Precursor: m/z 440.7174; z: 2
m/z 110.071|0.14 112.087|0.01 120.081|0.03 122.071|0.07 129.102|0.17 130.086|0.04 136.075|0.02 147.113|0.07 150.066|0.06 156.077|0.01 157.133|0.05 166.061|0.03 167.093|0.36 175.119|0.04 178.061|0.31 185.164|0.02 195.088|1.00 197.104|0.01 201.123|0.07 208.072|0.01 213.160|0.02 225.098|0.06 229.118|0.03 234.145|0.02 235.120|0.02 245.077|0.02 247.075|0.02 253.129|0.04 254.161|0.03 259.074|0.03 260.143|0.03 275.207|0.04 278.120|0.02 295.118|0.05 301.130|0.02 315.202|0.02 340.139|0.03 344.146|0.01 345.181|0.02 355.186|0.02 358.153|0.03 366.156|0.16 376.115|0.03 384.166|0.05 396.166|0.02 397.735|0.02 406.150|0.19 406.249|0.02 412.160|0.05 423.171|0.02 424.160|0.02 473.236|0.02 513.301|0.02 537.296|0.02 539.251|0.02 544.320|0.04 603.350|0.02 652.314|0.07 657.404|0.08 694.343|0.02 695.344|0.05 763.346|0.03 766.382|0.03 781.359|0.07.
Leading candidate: VEDMMKK - 0.90
Calculated mass: 879.4194 Da; Error: +0.9 ppm; Intensity explained: 15%; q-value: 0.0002; From protein: Elongation factor 2 (Eef2, P58252); Organism: Mus musculus; Observed mass: 879.420 Da; Order taken from the database: none
Annotation:
mz,ion
129.102,y1-H2O
130.086,y1-NH3
147.113,y1
201.123,a2
229.118,b2
275.207,y2
344.146,b3
406.249,y3
537.296,y4
652.314,y5
763.346,y6-H2O
781.359,y6

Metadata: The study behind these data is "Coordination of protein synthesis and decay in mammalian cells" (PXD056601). The biological material was derived from Mus musculus. Protease for the digest: trypsin. Spectra were recorded on Orbitrap Exploris 480 using HCD fragmentation.